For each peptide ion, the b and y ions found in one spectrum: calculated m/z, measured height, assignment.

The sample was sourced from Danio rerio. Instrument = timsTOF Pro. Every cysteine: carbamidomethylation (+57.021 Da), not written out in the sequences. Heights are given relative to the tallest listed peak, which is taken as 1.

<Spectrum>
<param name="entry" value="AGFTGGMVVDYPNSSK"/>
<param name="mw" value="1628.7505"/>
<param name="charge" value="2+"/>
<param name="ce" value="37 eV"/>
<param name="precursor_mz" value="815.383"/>
<mz>377.182 435.220 532.273 622.265 695.336 721.334 810.363 820.402 909.431 1008.500 1139.540 1196.562 1253.583</mz>
<int>0.708 0.188 0.792 0.250 0.479 1.000 0.646 0.208 0.812 0.188 0.479 0.958 0.292</int>
<label>"b4" "y4" "y5" "b7" "y6" "b8" "y7" "b9" "y8" "y9" "y10" "y11" "y12"</label>
</Spectrum>

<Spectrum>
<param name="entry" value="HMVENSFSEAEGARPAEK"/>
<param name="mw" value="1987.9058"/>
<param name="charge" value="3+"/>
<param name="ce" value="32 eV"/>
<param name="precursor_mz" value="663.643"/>
<mz>147.113 269.107 368.175 423.184 429.227 444.245 464.746 497.218 529.267 572.783 600.346 611.261 646.318 659.772 671.383 689.833 695.291 698.293 728.405 746.855 811.376 845.361 857.448 860.910 921.907 926.431 928.485 932.393 1057.527 1061.436 1144.559 1291.628</mz>
<int>0.105 0.640 0.535 0.116 0.360 1.000 0.477 0.453 0.884 0.756 0.453 0.105 0.140 0.779 0.384 0.419 0.942 0.546 0.593 0.628 0.570 0.523 0.779 0.407 0.314 0.814 0.267 0.477 0.116 0.105 0.209 0.105</int>
<label>"y1" "b2" "b3" "b7++" "y8++" "y4" "y9++" "b4" "y10++" "y11++" "y5" "b5" "y12++" "b12++" "y6" "y13++" "b13++" "b6" "y7" "y14++" "y15++" "b7" "y8" "y16++" "b17++" "y17++" "y9" "b8" "y10" "b9" "y11" "y12"</label>
</Spectrum>

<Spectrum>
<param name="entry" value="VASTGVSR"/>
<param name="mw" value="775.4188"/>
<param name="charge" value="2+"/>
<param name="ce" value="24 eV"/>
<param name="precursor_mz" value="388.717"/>
<mz>262.151 359.193 361.219 416.214 418.241 519.289 606.321 677.358</mz>
<int>0.206 0.237 0.040 0.036 0.522 0.209 1.000 0.356</int>
<label>"y2" "b4" "y3" "b5" "y4" "y5" "y6" "y7"</label>
</Spectrum>

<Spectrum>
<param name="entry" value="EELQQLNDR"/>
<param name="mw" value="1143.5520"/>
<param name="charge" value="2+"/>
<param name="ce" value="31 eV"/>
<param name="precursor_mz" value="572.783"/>
<mz>259.092 290.146 372.177 404.189 500.235 517.273 628.294 645.331 741.378 773.390 855.421 886.474 1015.517</mz>
<int>0.174 0.167 0.164 0.338 0.117 1.000 0.110 0.125 0.103 0.210 0.032 0.132 0.043</int>
<label>"b2" "y2" "b3" "y3" "b4" "y4" "b5" "y5" "b6" "y6" "b7" "y7" "y8"</label>
</Spectrum>

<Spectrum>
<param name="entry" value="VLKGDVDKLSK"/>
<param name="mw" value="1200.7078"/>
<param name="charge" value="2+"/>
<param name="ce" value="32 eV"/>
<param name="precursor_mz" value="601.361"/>
<mz>234.145 341.255 347.229 398.276 475.324 513.303 590.351 612.372 689.419 727.398 804.446 855.493 861.468 968.578 989.563 1102.647</mz>
<int>1.000 0.802 0.736 0.110 0.319 0.319 0.428 0.297 0.099 0.110 0.517 0.264 0.330 0.363 0.824 0.275</int>
<label>"y2" "b3" "y3" "b4" "y4" "b5" "y5" "b6" "y6" "b7" "y7" "b8" "y8" "b9" "y9" "y10"</label>
</Spectrum>